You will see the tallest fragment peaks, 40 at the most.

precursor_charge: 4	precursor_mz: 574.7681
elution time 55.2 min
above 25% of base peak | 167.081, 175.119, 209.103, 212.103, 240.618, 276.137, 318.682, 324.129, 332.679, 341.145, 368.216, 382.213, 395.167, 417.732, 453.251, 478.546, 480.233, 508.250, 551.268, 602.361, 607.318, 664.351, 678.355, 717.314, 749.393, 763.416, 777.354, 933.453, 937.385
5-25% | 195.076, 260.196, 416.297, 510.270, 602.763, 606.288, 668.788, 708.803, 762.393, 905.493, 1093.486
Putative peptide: AHDALVAANPNEC(+57.02)GNC(+57.02)GELKR
Confidence: 65%
Alternatives: RAHDALVAANPNEC(+57.02)GNC(+57.02)GELK, probability 25%
Measured neutral mass: 2295.043 Da
What each peak is, assuming the first: 607.32: b6; 212.10: int NP; 717.31: y12++; 508.25: b5; 678.36: b7; 341.15: int PNE; 175.12: y1; 395.17: b4; 478.55: y12+++; 324.13: b3; 602.36: y5; 933.45: y8; 749.39: b8; 209.10: b2; 416.30: y3; 668.79: y11++; 762.39: y6; 1093.49: y9; 708.80: y12-NH3++; 602.76: y10-H2O++

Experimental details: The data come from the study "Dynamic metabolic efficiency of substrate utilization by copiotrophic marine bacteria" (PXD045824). Organisms in this study: Alteromonas macleodii and Ruegeria pomeroyi DSS-3. Sample conditions: strain: DSS-3; material: cells; medium: acetate. Protease used: trypsin. The measurements were made on Orbitrap Fusion.